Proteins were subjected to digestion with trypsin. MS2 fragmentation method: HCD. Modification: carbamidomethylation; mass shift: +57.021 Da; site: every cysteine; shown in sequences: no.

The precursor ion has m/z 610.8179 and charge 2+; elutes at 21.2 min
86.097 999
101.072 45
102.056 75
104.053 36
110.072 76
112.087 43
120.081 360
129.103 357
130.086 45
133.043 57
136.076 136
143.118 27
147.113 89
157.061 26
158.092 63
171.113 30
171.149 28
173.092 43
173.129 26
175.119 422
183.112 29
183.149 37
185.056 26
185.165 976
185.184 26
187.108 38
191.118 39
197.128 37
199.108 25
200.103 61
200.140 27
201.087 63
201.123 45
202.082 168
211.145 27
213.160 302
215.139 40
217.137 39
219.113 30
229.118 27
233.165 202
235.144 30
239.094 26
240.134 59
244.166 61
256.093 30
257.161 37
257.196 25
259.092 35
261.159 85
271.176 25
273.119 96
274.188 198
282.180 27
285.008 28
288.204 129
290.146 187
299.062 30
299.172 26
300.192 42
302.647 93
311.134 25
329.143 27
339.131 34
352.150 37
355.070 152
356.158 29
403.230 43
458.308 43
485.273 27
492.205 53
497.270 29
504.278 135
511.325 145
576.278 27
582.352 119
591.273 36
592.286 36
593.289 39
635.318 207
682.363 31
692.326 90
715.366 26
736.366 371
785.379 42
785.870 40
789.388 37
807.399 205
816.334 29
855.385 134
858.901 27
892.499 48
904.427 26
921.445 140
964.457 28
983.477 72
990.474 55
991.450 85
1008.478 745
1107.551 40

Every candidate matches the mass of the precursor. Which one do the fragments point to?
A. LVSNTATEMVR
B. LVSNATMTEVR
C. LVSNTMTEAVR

Option: B; peptide: LVSNATMTEVR. Tally of matched b and y ions: 9 for A, 13 for B and 8 for C.

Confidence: near certain
Fragment ions: 175.119 y_1; 274.188 y_2; 403.230 y_3; 504.278 y_4; 635.318 y_5; 736.366 y_6; 807.399 y_7; 921.445 y_8; 1008.478 y_9; 1107.551 y_10; 213.160 b_2; 300.192 b_3; 485.273 b_5; 158.092 y_1-NH3; 257.161 y_2-NH3; 789.388 y_7-H2O; 904.427 y_8-NH3; 990.474 y_9-H2O; 991.450 y_9-NH3; 282.180 b_3-H2O; 185.165 a_2; 173.092 internal AT; 187.108 internal VS; 201.123 internal EV-CO; 202.082 internal SN; 229.118 internal EV; 273.119 internal SNA; 86.097 Imm-L/I; 102.056 Imm-E; 104.053 Imm-M; 112.087 Imm-R-NH3